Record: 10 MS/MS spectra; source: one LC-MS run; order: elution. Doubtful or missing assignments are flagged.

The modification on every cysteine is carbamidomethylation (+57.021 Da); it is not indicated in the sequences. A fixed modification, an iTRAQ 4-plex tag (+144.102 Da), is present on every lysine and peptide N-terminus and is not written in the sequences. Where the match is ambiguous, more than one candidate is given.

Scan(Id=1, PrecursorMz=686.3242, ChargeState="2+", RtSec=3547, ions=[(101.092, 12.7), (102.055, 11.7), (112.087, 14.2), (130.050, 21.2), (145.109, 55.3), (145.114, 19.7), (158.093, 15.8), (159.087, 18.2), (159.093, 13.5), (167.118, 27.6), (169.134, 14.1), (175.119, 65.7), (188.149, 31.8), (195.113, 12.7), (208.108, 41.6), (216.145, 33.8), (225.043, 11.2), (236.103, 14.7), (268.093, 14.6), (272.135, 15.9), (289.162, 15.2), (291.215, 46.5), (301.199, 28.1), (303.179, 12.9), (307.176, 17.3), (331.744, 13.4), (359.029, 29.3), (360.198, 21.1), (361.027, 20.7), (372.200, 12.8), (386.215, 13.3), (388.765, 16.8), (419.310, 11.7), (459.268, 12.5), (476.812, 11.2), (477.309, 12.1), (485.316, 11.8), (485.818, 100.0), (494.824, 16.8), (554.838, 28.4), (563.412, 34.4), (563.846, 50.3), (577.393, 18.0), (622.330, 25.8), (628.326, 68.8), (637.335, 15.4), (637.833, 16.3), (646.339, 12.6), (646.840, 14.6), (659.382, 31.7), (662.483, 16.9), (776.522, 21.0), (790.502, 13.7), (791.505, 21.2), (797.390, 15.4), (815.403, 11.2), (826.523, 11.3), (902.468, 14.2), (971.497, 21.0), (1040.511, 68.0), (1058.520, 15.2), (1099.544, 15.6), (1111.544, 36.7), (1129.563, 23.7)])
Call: ASS[Phospho]NESLVANR
Certainty: 0.98
PTMs: phosphorylation on S3
Precursor error: +1.8 ppm
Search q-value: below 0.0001
Explained peaks: y1 175.119, cleaved tag 145.109, b1 216.145, a1 188.149, y6 659.382, y3 360.198, y9-H3PO4 971.497, p-H3PO4++ 13C 637.833, y2-NH3 272.135, y1-NH3 158.093, b10-H3PO4 1099.544, p-H3PO4++ 637.335, y10-H3PO4 1058.520, y2 289.162, immonium R-NH3 112.087, y8 902.468, b2 303.179, b3-H3PO4 372.200, y4 459.268, immonium E 102.055, b7-H3PO4 815.403

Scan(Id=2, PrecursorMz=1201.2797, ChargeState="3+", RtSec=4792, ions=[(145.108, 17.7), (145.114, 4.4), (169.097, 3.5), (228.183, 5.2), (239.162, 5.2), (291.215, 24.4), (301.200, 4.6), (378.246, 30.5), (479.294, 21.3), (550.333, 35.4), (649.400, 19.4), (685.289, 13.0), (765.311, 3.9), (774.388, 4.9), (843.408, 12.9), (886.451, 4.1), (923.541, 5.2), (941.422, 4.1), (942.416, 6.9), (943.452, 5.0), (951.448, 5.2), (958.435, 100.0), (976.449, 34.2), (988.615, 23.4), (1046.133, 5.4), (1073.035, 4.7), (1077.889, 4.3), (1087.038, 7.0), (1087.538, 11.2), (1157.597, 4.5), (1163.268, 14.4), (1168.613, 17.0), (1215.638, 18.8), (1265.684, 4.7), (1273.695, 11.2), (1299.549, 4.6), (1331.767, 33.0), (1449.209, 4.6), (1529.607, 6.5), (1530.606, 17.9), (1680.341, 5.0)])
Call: ESRQES[Phospho]DPEDDDVKKPALQSSVVATSK
Certainty: 0.85
PTMs: phosphorylation on S6
Precursor error: +4.6 ppm
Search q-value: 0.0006
Explained peaks: b7-H3PO4 958.435, y4 550.333, y12 1331.767, y2 378.246, y1 291.215, y3 479.294, y5 649.400, cleaved tag 145.108, p-H3PO4+++ 1168.613, b6-H3PO4 843.408, y20++ 1273.695, b15-H3PO4++ 13C 1087.538, b15-H3PO4++ 1087.038, b12-H3PO4 1529.607, b5 774.388, b10-H3PO4 1299.549, b12-H3PO4++ 765.311, int PA 169.097

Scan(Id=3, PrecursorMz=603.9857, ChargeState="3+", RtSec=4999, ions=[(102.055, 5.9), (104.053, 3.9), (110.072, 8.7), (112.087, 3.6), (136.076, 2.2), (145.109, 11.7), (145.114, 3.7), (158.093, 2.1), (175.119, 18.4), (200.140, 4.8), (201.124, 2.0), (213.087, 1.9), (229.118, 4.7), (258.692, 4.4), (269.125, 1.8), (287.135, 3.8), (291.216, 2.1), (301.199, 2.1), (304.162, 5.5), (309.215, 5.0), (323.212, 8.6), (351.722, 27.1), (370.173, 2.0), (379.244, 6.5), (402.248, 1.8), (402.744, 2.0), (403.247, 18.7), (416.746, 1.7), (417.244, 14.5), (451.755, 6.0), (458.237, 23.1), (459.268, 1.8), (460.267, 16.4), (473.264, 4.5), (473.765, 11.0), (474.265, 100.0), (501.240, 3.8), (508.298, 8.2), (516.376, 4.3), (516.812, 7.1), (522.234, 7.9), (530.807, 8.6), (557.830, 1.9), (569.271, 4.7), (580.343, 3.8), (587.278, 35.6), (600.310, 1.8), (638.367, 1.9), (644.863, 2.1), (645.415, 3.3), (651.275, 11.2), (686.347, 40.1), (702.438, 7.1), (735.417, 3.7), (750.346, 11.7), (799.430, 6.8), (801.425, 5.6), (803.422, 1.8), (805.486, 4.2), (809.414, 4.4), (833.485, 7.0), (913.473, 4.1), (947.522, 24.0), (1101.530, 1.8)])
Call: VKEGMNIVEAM[Oxidation]ER
Certainty: 0.99
PTMs: oxidation on M11
Precursor error: -0.9 ppm
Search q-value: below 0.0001
Explained peaks: b6++ 474.265, y6-CH4SO 686.347, y5-CH4SO 587.278, b4++ 351.722, b6 947.522, y4-CH4SO 458.237, y1 175.119, b5++ 417.244, cleaved tag 145.109, y6 750.346, y5 651.275, b7++ 530.807, b3++ 323.212, y4 522.234, b4 702.438, b5 833.485, y7-CH4SO 799.430, immonium E 102.055, y2 304.162, int VE 229.118, b2++ 258.692, b12-H2O++ 809.414, b2 516.376, a5 805.486, y8-CH4SO 913.473, immonium M 104.053, b8++ 580.343, y2-NH3 287.135, immonium R-NH3 112.087, b3 645.415, b9++ 644.863, y1-NH3 158.093, int VE-CO 201.124, y10-CH4SO 1101.530, int KE 402.248, int KEG 459.268

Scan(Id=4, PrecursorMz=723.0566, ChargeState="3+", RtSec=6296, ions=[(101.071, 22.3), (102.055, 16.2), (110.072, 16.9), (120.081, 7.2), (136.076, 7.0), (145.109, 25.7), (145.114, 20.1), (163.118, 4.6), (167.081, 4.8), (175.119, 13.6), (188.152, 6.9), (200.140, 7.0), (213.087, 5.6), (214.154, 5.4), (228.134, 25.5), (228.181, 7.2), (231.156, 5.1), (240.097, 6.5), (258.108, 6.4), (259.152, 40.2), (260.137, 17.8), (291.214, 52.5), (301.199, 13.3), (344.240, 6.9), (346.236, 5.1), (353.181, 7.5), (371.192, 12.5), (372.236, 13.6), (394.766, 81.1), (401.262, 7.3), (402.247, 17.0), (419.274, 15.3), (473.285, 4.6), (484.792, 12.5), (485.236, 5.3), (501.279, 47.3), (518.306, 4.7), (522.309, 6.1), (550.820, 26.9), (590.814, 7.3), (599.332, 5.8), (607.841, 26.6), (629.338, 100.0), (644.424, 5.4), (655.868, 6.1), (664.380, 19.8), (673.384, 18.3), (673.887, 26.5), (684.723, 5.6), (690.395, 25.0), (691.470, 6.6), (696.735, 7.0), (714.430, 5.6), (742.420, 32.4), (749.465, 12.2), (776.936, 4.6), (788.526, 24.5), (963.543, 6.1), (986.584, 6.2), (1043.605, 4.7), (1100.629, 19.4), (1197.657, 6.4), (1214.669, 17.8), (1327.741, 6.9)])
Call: NLEQILNGGES[Phospho]PKQK
Certainty: 0.99
PTMs: phosphorylation on S11
Precursor error: +3.2 ppm
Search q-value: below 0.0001
Explained peaks: b4 629.338, y4++ 394.766, y1 291.214, b3 501.279, b1 259.152, b5 742.420, y8-H3PO4++ 550.820, y9-H3PO4++ 607.841, cleaved tag 145.109, int LN 228.134, p-H3PO4+++ 690.395, y4 788.526, immonium Q 101.071, y10-H3PO4++ 664.380, y8-H3PO4 1100.629, y9-H3PO4 1214.669, y2-NH3 402.247, immonium E 102.055, y2 419.274, b2 372.236, int LEQ 371.192, int LEQ-H2O 353.181, y2-H2O 401.262, int LN-CO 200.140, a2 344.240, y3 691.470, int EQ-H2O 240.097, int EQ 258.108, y6-H3PO4 986.584, y7-H3PO4++ 522.309, a5 714.430, y3++ 346.236, a1 231.156, y7-H3PO4 1043.605, a3 473.285

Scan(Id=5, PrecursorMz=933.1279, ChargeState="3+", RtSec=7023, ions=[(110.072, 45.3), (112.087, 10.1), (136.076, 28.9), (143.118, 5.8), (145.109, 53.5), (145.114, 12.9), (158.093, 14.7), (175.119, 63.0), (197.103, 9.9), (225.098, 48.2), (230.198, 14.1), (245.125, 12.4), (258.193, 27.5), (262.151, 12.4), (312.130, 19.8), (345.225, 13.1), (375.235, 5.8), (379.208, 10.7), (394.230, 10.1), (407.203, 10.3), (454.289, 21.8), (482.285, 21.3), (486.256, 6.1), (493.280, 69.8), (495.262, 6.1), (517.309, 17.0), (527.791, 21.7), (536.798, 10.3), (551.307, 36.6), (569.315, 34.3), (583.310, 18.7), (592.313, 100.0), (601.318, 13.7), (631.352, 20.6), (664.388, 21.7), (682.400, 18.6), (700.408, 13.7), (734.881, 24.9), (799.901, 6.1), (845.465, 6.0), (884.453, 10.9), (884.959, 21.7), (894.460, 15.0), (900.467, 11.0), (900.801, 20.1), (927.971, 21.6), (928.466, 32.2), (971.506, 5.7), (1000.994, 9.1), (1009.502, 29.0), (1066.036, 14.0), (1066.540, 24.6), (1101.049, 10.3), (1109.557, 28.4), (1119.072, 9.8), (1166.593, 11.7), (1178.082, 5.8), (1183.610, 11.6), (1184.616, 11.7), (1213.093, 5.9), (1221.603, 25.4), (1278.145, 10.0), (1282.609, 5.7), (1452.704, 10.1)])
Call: ISHSLYSGIEGLDES[Phospho]PTRNAALSR
Certainty: 0.95
PTMs: phosphorylation on S15
Precursor error: +1.9 ppm
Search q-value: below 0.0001
Explained peaks: y11-H3PO4++ 592.313, y9++ 493.280, y1 175.119, cleaved tag 145.109, int SH 225.098, immonium H 110.072, b4-H2O 551.307, b4 569.315, y18-H3PO4++ 13C 928.466, y19-H3PO4++ 1009.502, immonium Y 136.076, y21-H3PO4++ 1109.557, b1 258.193, y23-H3PO4++ 1221.603, y14-H3PO4++ 734.881, y20-H3PO4++ 13C 1066.540, a3 454.289, y17-H3PO4++ 13C 884.959, y10-H3PO4++ 527.791, b5-H2O 664.388, y18-H3PO4++ 927.971, b3 482.285, y6 631.352, p-H3PO4+++ 13C 900.801, int SHS 312.130, b5 682.400, y5 517.309, y1-NH3 158.093, a1 230.198, y20-H3PO4++ 1066.036, b2 345.225, y2 262.151, y2-NH3 245.125, y11-H3PO4 13C 1184.616, y11-H3PO4 1183.610, p-H3PO4+++ 900.467, y17-H3PO4++ 884.453, y7++ 394.230, immonium R-NH3 112.087, int SH-CO 197.103, b8++ 495.262, b8-H2O++ 486.256, b6 845.465, y3 375.235, y22-H3PO4++ 1178.082, b8-H2O 971.506

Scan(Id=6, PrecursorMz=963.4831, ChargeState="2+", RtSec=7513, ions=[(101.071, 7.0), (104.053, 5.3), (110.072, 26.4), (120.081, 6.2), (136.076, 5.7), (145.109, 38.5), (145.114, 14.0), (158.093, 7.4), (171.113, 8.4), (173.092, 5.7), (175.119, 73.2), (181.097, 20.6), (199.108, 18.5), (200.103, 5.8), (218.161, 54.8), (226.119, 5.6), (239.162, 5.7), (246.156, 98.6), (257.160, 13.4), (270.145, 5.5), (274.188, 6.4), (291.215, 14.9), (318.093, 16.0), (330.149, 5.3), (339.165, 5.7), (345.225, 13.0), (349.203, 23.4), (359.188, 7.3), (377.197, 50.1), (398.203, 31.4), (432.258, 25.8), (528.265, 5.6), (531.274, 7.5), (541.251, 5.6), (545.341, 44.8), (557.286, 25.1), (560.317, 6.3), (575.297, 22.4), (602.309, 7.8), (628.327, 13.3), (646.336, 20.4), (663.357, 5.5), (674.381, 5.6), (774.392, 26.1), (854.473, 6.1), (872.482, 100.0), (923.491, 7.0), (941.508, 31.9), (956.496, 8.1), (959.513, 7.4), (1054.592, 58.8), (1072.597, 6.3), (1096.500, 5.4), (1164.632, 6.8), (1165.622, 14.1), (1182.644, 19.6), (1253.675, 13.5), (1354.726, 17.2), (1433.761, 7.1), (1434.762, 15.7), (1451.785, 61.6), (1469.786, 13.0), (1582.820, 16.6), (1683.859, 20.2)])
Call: TMPTAQLS[Phospho]PTEISAVR
Certainty: 0.99
PTMs: phosphorylation on S8
Precursor error: +3.4 ppm
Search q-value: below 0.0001
Explained peaks: y8 872.482, b1 246.156, y1 175.119, y14-H3PO4 1451.785, y10-H3PO4 1054.592, a1 218.161, b2 377.197, y5 545.341, cleaved tag 145.109, y9-H3PO4 941.508, int PTAQ 398.203, b6 774.392, y4 432.258, b4-H2O 557.286, a2 349.203, b4 575.297, int PT-H2O 181.097, b5 646.336, y11-H3PO4 1182.644, int PT 199.108, y13-H3PO4 1354.726, y15-H3PO4 1582.820, y12-H3PO4 1253.675, y2-NH3 257.160, b5-H2O 628.327, y3 345.225, int AV 171.113, b8-H3PO4 956.496, y1-NH3 158.093, b2-H2O 359.188, immonium Q 101.071, y2 274.188, y8-H2O 854.473, int AQ 200.103, int TA 173.092, int PTEIS 528.265, y6 674.381, int PTA 270.145, int MPT 330.149, immonium M 104.053

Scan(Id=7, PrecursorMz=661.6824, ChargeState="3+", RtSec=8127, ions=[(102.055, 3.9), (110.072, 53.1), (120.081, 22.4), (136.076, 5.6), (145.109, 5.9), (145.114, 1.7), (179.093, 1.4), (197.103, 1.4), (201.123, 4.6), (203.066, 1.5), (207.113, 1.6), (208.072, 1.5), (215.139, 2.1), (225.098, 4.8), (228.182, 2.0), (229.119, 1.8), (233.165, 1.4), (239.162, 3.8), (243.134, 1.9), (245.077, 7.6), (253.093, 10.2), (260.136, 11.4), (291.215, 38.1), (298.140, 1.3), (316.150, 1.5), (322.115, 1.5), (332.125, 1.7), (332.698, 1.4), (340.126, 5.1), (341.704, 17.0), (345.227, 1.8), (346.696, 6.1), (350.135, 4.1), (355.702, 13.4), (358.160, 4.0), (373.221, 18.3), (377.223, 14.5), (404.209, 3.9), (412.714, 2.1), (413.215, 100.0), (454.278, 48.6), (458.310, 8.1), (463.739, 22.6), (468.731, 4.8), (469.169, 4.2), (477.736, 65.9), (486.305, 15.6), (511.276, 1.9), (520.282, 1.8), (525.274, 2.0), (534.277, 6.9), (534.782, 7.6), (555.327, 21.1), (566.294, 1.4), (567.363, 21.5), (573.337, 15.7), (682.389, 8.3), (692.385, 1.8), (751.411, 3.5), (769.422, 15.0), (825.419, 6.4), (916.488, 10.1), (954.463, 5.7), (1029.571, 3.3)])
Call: DLISHDELFSDIYK
Certainty: 0.99
PTMs: only the fixed ones
Precursor error: +0.7 ppm
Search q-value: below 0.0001
Explained peaks: b6++ 413.215, b7++ 477.736, immonium H 110.072, y2 454.278, y1 291.215, immonium F 120.081, y3 567.363, b4-H2O 555.327, b2 373.221, b4 573.337, b3 486.305, y5 769.422, b5++ 355.702, b1 260.136, int HD 253.093, y6 916.488, y4 682.389, a3 458.310, int DE 245.077, b8++ 13C 534.782, b8++ 534.277, b6 825.419, b5-H2O++ 346.696, cleaved tag 145.109, b7 954.463, immonium Y 136.076, int SHD 340.126, int SH 225.098, b7-H2O++ 468.731, int IS 201.123, int SHDE 469.169, int FSD 350.135, int DEL 358.160, immonium E 102.055, b6-H2O++ 404.209, y5-H2O 751.411, y7 1029.571, int EL-CO 215.139, b8-H2O++ 525.274, int EL 243.134, b5-H2O 692.385, int DI 229.119, a2 345.227, int FSD-H2O 332.125, int SDI 316.150, int SHD-H2O 322.115, int SD 203.066, int SH-CO 197.103, int SDI-H2O 298.140

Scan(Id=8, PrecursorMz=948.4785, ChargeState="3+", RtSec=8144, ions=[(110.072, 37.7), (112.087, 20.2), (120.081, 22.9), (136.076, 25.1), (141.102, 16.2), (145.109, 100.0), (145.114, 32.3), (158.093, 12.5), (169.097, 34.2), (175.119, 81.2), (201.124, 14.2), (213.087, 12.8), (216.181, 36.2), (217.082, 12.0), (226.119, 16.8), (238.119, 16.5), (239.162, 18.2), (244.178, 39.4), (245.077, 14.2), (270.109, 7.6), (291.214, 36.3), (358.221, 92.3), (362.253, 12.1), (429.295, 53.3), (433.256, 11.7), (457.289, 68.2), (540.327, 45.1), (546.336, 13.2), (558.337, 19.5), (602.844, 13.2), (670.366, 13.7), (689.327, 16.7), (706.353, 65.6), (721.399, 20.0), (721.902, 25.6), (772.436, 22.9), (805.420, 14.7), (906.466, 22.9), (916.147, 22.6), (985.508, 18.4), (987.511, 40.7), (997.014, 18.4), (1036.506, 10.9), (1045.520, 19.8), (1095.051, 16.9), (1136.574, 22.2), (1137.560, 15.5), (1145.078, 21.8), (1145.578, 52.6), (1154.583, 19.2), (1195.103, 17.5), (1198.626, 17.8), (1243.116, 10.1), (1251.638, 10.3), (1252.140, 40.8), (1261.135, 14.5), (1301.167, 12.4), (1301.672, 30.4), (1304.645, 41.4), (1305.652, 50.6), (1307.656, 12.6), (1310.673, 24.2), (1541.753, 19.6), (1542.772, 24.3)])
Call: VNVTVDYIRPAS[Phospho]PATETVPAFSER
Certainty: 0.99
PTMs: phosphorylation on S12
Precursor error: +4.0 ppm
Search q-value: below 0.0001
Explained peaks: cleaved tag 145.109, b2 358.221, y1 175.119, b3 457.289, y6 706.353, a3 429.295, b20-NH3++ 13C 1145.578, y12 13C 1305.652, b4-H2O 540.327, y12 1304.645, y18-H3PO4++ 987.511, b1 244.178, a1 216.181, int PA 169.097, b12-H3PO4++ 13C 721.902, immonium Y 136.076, b6 772.436, y8 906.466, immonium F 120.081, b20-NH3++ 1145.078, immonium R-NH3 112.087, b12-H3PO4++ 721.399, y15-H3PO4 1541.753, b4 558.337, y6-NH3 689.327, int PA-CO 141.102, y7 805.420, int VT 201.124, b9++ 602.844, y1-NH3 158.093, int SE 217.082, int YIR 433.256, y18++ 1036.506, y23-H3PO4++ 1251.638

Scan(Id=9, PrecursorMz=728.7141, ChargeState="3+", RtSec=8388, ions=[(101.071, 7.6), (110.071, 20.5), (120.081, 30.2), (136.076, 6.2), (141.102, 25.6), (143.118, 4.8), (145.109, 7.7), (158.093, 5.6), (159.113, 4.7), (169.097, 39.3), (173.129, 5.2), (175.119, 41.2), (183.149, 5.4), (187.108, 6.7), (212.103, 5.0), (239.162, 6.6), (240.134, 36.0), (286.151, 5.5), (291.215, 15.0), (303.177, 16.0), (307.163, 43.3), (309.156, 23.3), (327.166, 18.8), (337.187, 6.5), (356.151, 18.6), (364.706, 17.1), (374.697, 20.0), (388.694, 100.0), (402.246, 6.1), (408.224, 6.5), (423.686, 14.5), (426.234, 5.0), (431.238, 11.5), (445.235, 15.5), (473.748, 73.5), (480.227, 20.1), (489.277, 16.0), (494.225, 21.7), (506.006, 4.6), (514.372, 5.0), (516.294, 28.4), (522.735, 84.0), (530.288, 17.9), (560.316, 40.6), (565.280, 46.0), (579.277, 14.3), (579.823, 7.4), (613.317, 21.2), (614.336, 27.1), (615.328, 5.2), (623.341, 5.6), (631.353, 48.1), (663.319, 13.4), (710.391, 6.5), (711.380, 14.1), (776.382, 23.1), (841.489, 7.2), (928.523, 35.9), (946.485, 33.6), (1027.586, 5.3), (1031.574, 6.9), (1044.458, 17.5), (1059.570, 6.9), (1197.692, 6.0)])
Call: ERNS[Phospho]YLGLVSLPAASVAGR
Certainty: 0.99
PTMs: phosphorylation on S4
Precursor error: -0.8 ppm
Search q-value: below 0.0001
Explained peaks: b5-H3PO4++ 388.694, b7++ 522.735, b7-H3PO4++ 473.748, y7 631.353, b4-H3PO4++ 307.163, y1 175.119, y6 560.316, int PA 169.097, int PAA 240.134, y10 928.523, b7-H3PO4 946.485, int PA-CO 141.102, b5-H3PO4 776.382, b6++ 494.225, b4-H3PO4 613.317, int PAAS 327.166, b4++ 356.151, b8-H3PO4++ 530.288, b7 1044.458, y8++ 364.706, y3 303.177, y5 489.277, b6-H3PO4++ 445.235, b8++ 579.277, y8-NH3 711.380, b10-H2O++ 663.319, cleaved tag 145.109, b9-H3PO4++ 579.823, y9 841.489, b8-H3PO4 1059.570, int VS 187.108, y8-H2O 710.391, immonium Y 136.076, y4 402.246, y13 1197.692, y1-NH3 158.093, b10-H3PO4++ 623.341, y3-NH3 286.151, y11 1027.586, int PAASV 426.234, int VS-CO 159.113

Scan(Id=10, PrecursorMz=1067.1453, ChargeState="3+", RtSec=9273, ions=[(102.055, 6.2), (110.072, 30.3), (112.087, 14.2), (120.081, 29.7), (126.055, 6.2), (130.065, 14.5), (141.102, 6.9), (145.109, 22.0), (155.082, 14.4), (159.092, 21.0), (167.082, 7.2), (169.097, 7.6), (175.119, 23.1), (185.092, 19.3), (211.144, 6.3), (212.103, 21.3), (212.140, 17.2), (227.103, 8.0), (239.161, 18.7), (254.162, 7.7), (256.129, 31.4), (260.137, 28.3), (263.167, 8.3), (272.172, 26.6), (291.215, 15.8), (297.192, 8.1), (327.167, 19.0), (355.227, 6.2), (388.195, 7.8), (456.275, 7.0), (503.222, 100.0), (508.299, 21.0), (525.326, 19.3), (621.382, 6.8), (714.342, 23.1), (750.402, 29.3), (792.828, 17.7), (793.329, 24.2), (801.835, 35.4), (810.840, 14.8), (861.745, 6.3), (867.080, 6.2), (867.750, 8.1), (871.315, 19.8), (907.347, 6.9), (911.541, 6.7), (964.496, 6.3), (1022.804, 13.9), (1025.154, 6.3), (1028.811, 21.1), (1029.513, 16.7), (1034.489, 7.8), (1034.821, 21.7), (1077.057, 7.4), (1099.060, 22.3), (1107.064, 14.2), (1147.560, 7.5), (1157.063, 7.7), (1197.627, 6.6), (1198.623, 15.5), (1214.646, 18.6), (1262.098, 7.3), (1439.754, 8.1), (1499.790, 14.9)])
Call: DQDSS[Phospho]DDERALEDWVSSETTALPRPR
Certainty: 0.55
Other candidates: DQDS[Phospho]SDDERALEDWVSSETTALPRPR - 0.35
The site of the modification is ambiguous.
Explained peaks for the leading candidate: b3 503.222, b13-H3PO4++ 801.835, y13++ 750.402, b1 260.137, y2 272.172, y1 175.119, cleaved tag 145.109, p-H3PO4+++ 13C 1034.821, y4-NH3 508.299, immonium W 159.092, y4 525.326, y11 1214.646, y13 1499.790, immonium R-NH3 112.087, y19++ 1107.064, y4++ 263.167, b2 388.195, p-H3PO4+++ 1034.489, y2-H2O 254.162, y8++ 456.275, y5-NH3 621.382, y8 911.541, y11-NH3 1197.627, y17++ 964.496, int LP 211.144, y6++ 355.227, immonium E 102.055

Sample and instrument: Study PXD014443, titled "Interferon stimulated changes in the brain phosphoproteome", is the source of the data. The sample was sourced from Mus musculus. Experimental condition: material: primary astrocytes; extract: singly phosphorylated peptides; fraction: 2. Cleaved with trypsin. Measured on Q Exactive.